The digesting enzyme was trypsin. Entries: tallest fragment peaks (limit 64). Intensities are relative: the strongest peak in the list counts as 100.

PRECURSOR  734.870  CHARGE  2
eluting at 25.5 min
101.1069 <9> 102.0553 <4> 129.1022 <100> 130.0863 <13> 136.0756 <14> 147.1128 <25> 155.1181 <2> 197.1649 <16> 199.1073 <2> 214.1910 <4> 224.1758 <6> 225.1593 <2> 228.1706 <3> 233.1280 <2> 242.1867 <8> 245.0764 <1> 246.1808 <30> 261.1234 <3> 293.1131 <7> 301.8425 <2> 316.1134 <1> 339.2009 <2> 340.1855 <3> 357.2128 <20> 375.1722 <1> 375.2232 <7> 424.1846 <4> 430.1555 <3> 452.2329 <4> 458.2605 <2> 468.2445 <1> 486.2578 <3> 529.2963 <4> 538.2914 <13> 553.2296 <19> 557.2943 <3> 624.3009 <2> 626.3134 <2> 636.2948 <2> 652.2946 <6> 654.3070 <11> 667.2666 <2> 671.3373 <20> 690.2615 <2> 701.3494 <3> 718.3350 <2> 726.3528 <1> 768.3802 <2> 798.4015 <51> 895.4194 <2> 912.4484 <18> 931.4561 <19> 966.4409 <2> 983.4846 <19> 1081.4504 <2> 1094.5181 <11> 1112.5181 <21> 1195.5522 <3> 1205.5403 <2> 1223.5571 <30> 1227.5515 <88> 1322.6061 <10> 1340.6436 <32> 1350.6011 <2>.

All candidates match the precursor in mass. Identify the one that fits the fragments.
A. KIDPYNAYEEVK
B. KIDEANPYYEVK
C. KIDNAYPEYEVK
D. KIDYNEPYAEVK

Answer B: KIDEANPYYEVK.

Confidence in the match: very strong
Ions assigned:
147.1128 → y(1)
246.1808 → y(2)
375.2232 → y(3)
538.2914 → y(4)
701.3494 → y(5)
798.4015 → y(6)
912.4484 → y(7)
983.4846 → y(8)
1112.5181 → y(9)
1227.5515 → y(10)
1340.6436 → y(11)
242.1867 → b(2)
357.2128 → b(3)
486.2578 → b(4)
557.2943 → b(5)
671.3373 → b(6)
768.3802 → b(7)
931.4561 → b(8)
1094.5181 → b(9)
1223.5571 → b(10)
129.1022 → y(1)-H2O
130.0863 → y(1)-NH3
228.1706 → y(2)-H2O
895.4194 → y(7)-NH3
224.1758 → b(2)-H2O
225.1593 → b(2)-NH3
339.2009 → b(3)-H2O
340.1855 → b(3)-NH3
468.2445 → b(4)-H2O
654.3070 → b(6)-NH3
1205.5403 → b(10)-H2O
101.1069 → a(1)
214.1910 → a(2)
458.2605 → a(4)
529.2963 → a(5)
726.3528 → precursor-NH3++
233.1280 → internal-PY-CO
245.0764 → internal-DE
261.1234 → internal-PY
293.1131 → internal-YE
316.1134 → internal-DEA
424.1846 → internal-PYY
430.1555 → internal-DEAN
553.2296 → internal-PYYE
652.2946 → internal-PYYEV
102.0553 → imm. E
136.0756 → imm. Y